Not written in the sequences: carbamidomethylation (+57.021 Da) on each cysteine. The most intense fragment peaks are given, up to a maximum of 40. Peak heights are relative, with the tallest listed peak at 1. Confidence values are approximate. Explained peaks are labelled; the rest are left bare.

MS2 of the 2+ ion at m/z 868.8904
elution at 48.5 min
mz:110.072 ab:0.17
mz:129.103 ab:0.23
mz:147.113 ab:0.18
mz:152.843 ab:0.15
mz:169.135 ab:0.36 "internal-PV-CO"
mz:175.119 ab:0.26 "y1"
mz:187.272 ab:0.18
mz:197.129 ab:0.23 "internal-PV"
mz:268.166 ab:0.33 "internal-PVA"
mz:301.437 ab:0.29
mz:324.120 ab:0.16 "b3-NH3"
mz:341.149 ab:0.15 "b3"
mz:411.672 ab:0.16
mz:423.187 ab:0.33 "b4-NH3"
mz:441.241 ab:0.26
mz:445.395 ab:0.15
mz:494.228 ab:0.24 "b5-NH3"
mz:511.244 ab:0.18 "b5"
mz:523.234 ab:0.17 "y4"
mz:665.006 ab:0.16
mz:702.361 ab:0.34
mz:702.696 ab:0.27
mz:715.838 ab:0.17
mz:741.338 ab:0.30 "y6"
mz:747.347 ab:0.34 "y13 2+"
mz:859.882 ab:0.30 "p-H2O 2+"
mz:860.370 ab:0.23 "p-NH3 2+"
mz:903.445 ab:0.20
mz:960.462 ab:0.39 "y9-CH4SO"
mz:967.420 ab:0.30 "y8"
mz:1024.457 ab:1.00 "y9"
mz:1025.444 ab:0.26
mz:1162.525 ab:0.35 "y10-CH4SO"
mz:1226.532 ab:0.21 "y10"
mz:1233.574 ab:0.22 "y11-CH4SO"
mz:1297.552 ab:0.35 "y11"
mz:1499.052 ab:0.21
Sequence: QDPVAW[Oxidation]GPEFANM[Oxidation]SR
ID confidence: 90%
Mods: oxidation on W6 and oxidation on M13
Theoretical neutral mass: 1735.7624 Da
Mass error: +2.2 ppm
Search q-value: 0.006
Protein's organism: Danio rerio
Measured neutral mass: 1735.766 Da
Stretches of unproven order: Q1-D2, P8-E9, F10-A11, N12-S14

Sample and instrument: Sample from Danio rerio. GI tract homogenized in 1% SDS with sonication; proteins run ~2 cm into 12% SDS-PAGE, in-gel reduction, alkylation and trypsin digestion; peptides extracted with formic acid/acetonitrile; label-free LC-MS/MS on Q Exactive HF. Sample details: material: gastrointestinal tract. Protein digestion was performed with trypsin. Which instrument and fragmentation? Q Exactive HF and HCD.